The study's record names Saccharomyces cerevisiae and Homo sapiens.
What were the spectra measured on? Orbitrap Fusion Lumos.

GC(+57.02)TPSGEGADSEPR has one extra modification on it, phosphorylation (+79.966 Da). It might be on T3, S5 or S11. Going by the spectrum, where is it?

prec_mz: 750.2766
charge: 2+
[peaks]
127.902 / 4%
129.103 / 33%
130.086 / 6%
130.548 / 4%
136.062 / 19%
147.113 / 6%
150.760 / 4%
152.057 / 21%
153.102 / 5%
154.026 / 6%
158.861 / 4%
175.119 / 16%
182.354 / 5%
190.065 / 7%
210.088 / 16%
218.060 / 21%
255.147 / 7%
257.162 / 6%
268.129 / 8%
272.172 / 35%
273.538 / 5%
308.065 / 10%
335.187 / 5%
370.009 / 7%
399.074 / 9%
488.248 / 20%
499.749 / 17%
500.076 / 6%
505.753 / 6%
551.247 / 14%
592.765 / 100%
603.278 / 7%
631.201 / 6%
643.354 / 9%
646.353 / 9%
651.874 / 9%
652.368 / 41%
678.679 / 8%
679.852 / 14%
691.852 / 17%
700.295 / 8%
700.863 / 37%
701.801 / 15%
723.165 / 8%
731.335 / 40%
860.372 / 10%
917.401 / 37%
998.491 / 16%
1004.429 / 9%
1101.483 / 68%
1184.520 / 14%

GC(+57.02)T(+79.97)PSGEGADSEPR, with T3 as the site. When tested against b3 at 399.074, y11²⁺ at 551.247 and y11 at 1101.483, the placement at T3 holds and the placement at S5 does not. The signal assigned to y7 at 731.335, y9 at 917.401 and y11 at 1101.483 is compatible with T3 and not with S11.

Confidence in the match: 0.99
Peak identities: y12-H3PO4²⁺ (592.765), y11 (1101.483), y7 (731.335), y9 (917.401), y2 (272.172), b2 (218.060), y4 (488.248), y1 (175.119), y11²⁺ (551.247), y12-H3PO4 (1184.520), y8 (860.372), b3 (399.074), y10 (1004.429), y2-NH3 (255.147), y5 (603.278), a2 (190.065)